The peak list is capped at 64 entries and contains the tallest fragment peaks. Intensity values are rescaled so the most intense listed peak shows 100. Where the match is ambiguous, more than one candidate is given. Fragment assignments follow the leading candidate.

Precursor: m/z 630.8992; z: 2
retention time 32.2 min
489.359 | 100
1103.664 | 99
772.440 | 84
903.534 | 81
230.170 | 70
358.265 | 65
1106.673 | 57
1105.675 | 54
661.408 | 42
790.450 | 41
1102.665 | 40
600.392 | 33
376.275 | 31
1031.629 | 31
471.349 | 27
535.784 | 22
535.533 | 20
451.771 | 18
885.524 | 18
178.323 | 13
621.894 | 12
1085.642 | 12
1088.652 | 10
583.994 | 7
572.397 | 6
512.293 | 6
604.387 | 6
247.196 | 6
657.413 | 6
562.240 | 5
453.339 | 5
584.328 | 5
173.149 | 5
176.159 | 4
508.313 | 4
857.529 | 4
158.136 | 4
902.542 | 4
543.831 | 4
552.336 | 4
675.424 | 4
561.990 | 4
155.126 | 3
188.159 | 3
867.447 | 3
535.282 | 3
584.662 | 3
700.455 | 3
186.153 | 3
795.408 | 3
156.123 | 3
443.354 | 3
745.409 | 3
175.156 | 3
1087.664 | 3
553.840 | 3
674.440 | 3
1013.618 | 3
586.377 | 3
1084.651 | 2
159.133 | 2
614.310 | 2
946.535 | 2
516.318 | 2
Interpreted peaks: cleaved tag at 230.170 | y1-H2O at 358.265 | y1 at 376.275 | a2 at 443.354 | b2-H2O at 453.339 | b2 at 471.349 | y2 at 489.359 | a3 at 572.397 | y3-H2O at 586.377 | b3 at 600.392 | y3 at 604.387 | prec-H2O^2+ at 621.894 | b4 at 657.413 | y4 at 661.408 | b5 at 772.440 | y5 at 790.450 | a6 at 857.529 | b6 at 885.524 | y6 at 903.534
Call: K(tmt)LEGDLK(tmt), unlikely, 35% or K(tmt)LEGDIK(tmt), unlikely, 35% or (tmt)-KLEGDLK(tmt), unlikely, 20%

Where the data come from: The sample was taken from Mus musculus. Conditions of this sample: strain: C57BL/6J; material: quadriceps muscle; extract: TiO2 phosphopeptide enrichment (acetyl-lysine flow-through); sex: male; mixed groups: young, aged, aged + Corylin, pooled reference. Proteins were subjected to digestion with trypsin. Spectra were acquired on Orbitrap Fusion Lumos.